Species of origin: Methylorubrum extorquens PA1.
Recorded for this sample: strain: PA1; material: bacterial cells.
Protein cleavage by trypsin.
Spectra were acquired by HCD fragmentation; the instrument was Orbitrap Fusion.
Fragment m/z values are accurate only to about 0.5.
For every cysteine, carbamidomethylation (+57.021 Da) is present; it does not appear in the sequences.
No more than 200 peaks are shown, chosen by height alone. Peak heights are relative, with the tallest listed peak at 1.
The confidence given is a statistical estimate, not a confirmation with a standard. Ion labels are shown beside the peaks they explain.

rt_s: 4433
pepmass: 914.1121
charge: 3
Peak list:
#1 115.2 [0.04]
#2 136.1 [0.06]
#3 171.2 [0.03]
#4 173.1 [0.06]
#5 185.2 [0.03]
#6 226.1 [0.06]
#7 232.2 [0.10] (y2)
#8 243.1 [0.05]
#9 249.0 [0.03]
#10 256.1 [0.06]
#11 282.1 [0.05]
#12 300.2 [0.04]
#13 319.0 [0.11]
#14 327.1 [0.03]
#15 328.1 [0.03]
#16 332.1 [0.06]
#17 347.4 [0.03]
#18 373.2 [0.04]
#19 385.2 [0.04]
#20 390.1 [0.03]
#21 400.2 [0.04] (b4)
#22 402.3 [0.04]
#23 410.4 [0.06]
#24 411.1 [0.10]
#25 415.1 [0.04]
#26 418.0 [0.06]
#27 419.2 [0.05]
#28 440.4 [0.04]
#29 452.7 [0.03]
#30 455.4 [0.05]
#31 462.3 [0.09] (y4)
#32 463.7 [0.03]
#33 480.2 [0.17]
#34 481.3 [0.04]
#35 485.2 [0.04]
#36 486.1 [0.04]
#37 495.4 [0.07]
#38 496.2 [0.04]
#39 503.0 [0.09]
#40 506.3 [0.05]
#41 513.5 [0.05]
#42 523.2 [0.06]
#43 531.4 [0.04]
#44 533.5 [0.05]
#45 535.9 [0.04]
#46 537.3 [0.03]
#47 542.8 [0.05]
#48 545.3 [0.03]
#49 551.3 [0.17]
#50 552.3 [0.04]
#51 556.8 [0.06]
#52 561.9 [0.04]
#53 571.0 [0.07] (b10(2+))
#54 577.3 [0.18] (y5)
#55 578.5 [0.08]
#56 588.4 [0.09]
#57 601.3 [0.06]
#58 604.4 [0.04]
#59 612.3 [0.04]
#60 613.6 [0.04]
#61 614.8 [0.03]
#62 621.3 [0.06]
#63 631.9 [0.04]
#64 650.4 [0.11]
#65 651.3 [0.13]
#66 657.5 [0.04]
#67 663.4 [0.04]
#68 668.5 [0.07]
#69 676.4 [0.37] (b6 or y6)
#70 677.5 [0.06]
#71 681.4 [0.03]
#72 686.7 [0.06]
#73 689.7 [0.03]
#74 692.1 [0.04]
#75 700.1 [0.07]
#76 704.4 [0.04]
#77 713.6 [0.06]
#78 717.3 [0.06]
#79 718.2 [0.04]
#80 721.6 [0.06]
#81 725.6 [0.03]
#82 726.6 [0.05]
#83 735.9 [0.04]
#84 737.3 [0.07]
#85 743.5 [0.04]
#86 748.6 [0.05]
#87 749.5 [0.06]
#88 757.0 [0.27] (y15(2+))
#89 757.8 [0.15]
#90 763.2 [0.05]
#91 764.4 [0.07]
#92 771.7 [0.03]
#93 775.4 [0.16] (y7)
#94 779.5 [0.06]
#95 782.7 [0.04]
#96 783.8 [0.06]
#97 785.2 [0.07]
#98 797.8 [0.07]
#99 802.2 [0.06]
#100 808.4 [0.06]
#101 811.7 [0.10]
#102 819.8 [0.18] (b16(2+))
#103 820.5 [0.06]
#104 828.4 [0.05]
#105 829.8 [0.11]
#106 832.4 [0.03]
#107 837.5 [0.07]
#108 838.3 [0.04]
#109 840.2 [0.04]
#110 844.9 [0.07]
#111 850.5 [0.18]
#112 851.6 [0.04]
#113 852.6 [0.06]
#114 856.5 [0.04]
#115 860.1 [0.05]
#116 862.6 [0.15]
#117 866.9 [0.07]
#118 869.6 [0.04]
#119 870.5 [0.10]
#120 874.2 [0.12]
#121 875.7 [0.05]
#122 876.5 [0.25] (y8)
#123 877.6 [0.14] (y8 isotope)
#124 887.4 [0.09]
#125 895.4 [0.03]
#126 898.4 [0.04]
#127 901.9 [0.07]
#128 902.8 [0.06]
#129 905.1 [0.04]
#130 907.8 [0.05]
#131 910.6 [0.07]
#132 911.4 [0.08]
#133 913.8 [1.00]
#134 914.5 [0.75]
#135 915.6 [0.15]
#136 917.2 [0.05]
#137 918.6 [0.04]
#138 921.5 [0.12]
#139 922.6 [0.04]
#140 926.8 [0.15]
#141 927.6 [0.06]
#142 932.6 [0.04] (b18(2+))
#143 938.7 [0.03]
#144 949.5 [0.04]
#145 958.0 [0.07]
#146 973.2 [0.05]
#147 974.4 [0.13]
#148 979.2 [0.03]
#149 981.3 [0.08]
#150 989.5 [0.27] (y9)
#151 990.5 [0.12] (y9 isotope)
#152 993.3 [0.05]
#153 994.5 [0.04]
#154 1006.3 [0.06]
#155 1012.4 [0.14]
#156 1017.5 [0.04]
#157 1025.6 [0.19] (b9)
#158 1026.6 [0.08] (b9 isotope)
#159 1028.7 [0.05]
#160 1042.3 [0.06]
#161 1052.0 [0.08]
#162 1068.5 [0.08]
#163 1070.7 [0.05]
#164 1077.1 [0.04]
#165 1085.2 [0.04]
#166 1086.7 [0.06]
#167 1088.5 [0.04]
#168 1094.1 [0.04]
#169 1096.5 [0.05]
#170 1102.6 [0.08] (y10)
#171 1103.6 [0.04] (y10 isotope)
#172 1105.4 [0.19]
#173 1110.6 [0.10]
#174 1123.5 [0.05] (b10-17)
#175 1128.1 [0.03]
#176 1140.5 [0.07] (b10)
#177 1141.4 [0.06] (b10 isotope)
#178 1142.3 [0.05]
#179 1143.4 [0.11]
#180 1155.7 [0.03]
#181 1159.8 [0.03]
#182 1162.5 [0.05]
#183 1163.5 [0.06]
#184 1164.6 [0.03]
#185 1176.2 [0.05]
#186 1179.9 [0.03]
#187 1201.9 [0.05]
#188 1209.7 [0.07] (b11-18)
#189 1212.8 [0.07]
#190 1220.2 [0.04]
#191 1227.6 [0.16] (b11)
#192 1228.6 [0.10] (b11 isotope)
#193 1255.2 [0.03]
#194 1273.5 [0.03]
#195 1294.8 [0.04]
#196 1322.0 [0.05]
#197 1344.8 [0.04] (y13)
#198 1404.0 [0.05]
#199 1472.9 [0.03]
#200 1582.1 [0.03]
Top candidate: RGGEIYSYVDSPAGGQIITVVDDDGR isolated at M+1
Estimated probability: 0.90
Modified residues: none
Calculated monoisotopic mass: 2738.3148 Da
Precursor neutral mass: 2739.314 Da (M+1 peak)
Order not shown by the fragments: R1-E4, I5-V9, P12-A13, G14-Q16, G25-R26